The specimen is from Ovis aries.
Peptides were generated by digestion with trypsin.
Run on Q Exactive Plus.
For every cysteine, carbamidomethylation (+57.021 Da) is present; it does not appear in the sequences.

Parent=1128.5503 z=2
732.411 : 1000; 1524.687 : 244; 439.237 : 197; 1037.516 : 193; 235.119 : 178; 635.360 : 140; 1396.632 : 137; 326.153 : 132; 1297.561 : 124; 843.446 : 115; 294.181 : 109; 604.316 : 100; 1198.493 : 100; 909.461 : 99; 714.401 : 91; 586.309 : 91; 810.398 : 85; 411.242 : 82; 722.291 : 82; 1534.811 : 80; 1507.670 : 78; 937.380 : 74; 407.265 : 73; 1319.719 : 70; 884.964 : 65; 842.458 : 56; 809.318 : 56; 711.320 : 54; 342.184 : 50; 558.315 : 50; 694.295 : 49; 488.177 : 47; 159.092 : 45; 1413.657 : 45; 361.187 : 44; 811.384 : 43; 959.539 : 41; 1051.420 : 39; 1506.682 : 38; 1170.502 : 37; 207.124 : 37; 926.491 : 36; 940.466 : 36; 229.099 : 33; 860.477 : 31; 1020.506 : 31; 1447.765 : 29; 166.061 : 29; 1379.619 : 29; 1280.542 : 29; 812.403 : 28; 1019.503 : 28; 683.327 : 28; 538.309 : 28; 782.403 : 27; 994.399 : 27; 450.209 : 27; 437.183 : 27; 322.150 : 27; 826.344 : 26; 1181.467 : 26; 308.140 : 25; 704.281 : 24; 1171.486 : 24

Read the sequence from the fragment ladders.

The uncharged mass of the precursor at m/z 1128.5503 (2+) is 2255.086 Da.

Reading the y ions from the C-terminus, with water plus a proton (19.018) as the start:
y2 294.181: +275.163 = a gap that could be F + K
y3 407.265: +113.084 = L/I
y4 538.309: +131.044 = M
y5 635.360: +97.051 = P
y6 732.411: +97.051 = P
y7 860.477: +128.066 = Q
y8 959.539: +99.062 = V
y 1319.719: +360.180 = a gap of unknown composition
y 1447.765: +128.046 = Q
y 1534.811: +87.046 = S
Mass difference, last y ion to MH+: 721.28 = a gap of unknown composition

b ions in order from the N-terminus, measured from a proton (1.007):
b 488.177: +487.170 = a gap of unknown composition
b 722.291: +234.114 = a gap that could be A + Y, or F + S, or H + P
b 809.318: +87.027 = S
b 937.380: +128.062 = Q
b 994.399: +57.019 = G
b 1051.420: +57.021 = G
b 1198.493: +147.073 = F
b 1297.561: +99.068 = V
b 1396.632: +99.071 = V
b 1524.687: +128.055 = Q

These steps get as far as [gap 487.170][gap 234.114]SQGGFVVQPPML[gap 275.163], leaving the gaps open. I and L are not distinguished.

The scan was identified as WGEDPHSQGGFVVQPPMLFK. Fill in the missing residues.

Gap 487.170 -> WGED (487.170)
Gap 234.114 -> PH (234.112)
Gap 275.163 -> FK (275.163)
Its calculated mass is 2255.083 Da, and the precursor gives 2255.086.

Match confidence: 99%
Ion assignments:
159.09: Imm-W
207.12: int. PH-CO
229.10: int. PM
235.12: int. PH
294.18: y2
322.15: int. PHS
326.15: int. PPM
342.18: int. PML
361.19: int. GGFV
407.27: y3
439.24: int. PPML
450.21: int. PHSQ
488.18: b4
538.31: y4
586.31: int. PPMLF
635.36: y5
694.30: a6
704.28: b6-H2O
722.29: b6
732.41: y6
809.32: b7
843.45: y7-NH3
860.48: y7
884.96: y16++
937.38: b8
959.54: y8
994.40: b9
1051.42: b10
1170.50: a11
1181.47: b11-NH3
1198.49: b11
1280.54: b12-NH3
1297.56: b12
1319.72: y12
1396.63: b13
1447.77: y13
1506.68: b14-H2O
1507.67: b14-NH3
1524.69: b14
1534.81: y14